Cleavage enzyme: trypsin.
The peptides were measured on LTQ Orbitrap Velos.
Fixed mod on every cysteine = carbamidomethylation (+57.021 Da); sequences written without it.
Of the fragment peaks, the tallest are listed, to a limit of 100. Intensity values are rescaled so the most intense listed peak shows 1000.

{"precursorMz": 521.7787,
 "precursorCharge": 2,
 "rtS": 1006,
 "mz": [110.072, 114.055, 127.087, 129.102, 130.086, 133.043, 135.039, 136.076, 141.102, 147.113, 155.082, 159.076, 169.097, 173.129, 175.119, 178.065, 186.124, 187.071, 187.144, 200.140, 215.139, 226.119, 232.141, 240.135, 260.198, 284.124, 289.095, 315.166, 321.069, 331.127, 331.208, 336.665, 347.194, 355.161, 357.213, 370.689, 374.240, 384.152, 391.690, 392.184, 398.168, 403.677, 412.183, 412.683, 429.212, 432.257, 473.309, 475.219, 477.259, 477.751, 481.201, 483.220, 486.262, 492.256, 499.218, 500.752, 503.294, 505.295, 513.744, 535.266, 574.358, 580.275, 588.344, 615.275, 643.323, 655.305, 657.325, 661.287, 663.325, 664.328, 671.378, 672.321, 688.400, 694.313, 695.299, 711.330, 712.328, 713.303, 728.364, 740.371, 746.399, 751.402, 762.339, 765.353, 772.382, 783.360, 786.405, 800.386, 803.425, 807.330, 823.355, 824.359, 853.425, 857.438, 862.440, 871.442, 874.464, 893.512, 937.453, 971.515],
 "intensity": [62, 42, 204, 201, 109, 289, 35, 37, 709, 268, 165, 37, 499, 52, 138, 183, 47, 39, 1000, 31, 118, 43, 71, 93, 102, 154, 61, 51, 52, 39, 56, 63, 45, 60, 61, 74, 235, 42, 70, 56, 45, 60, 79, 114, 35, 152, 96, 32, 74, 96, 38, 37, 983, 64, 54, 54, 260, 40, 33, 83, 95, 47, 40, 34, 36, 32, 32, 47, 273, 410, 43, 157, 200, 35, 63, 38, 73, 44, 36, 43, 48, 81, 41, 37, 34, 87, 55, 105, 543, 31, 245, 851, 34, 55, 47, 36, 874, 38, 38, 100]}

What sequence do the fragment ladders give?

Precursor (2+) at m/z 521.7787: neutral mass 1041.543 Da.

y fragments, read from the C-terminus, starting with one water and one proton (19.018):
y1 147.113: +128.095 = K
y2 260.198: +113.085 = L/I
y3 374.240: +114.042 = N
y4 473.309: +99.069 = V
y5 574.358: +101.049 = T
y6 688.400: +114.042 = N
y7 803.425: +115.025 = D
y8 874.464: +71.039 = A
y9 971.515: +97.051 = P
From the last y ion to the whole peptide (MH+): 71.04 = A

Series: b; read from: N-terminus; start: a proton (1.007):
b2 169.097: +168.090 = a gap that may be A + P (this step gives no order)
b3 240.135: +71.038 = A
b4 355.161: +115.026 = D
b(n) 783.360: +428.199 = a gap, left open
Last b -> MH+ - H2O (whole peptide): 241.18 = a gap that may be K + L/I (this step gives no order)

Record: peptide APADNTVNIK, matched; mass 1041.545 Da, calculated. The ladders do not distinguish L from I.

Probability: 0.99
Annotated peaks: y1-H2O at 129.10 | y1-NH3 at 130.09 | a2 at 141.10 | y1 at 147.11 | AD-CO internal at 159.08 | b2 at 169.10 | AD internal at 187.07 | b3 at 240.14 | y2 at 260.20 | PAD internal at 284.12 | NTV internal at 315.17 | DNT internal at 331.13 | b4 at 355.16 | y3-NH3 at 357.21 | y3 at 374.24 | PADN internal at 398.17 | NTVN internal at 429.21 | y4 at 473.31 | y9-H2O 2+ at 477.26 | y9-NH3 2+ at 477.75 | y9 2+ at 486.26 | PADNT internal at 499.22 | y5 at 574.36 | y6-NH3 at 671.38 | y6 at 688.40 | b8-H2O at 765.35 | b8 at 783.36 | y7-NH3 at 786.41 | y7 at 803.43 | y8-NH3 at 857.44 | y8 at 874.46 | y9 at 971.52